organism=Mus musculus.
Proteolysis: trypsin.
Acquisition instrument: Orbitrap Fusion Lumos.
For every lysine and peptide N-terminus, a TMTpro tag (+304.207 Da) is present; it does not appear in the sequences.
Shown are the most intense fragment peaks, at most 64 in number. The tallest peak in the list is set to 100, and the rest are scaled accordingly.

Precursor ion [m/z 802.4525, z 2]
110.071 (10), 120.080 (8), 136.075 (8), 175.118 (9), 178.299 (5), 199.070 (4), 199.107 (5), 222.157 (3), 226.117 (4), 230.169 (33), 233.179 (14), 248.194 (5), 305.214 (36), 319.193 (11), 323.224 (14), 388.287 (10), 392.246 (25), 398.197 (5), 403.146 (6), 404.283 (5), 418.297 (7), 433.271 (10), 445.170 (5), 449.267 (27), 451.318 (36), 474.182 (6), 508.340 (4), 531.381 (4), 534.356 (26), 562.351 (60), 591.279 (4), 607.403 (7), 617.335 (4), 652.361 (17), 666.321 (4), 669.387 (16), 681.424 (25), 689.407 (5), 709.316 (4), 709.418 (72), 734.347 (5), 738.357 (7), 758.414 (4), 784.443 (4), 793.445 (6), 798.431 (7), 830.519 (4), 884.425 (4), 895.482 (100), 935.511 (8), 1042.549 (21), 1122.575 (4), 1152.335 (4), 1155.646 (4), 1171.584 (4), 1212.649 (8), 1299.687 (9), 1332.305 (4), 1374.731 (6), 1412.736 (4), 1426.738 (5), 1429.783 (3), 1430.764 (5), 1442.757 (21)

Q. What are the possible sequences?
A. {"SGLFPEW(diox)K": "90%"}

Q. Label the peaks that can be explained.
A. 895.48 y4, 709.42 b4, 562.35 b3, 305.21 tag ion, 451.32 y1, 449.27 b2, 534.36 a3, 392.25 b1, 681.42 a4, 1042.55 y5, 652.36 y2-NH3, 669.39 y2, 1212.65 y7, 935.51 b6, 120.08 Imm-F, 798.43 y3, 793.45 p-H2O(2+), 445.17 PEW(diox) internal

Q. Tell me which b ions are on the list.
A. b1, b2, b3, b4 and b6.

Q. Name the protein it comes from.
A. Synaptotagmin-like protein 4 (Sytl4, Q9R0Q1), residues 222 to 229.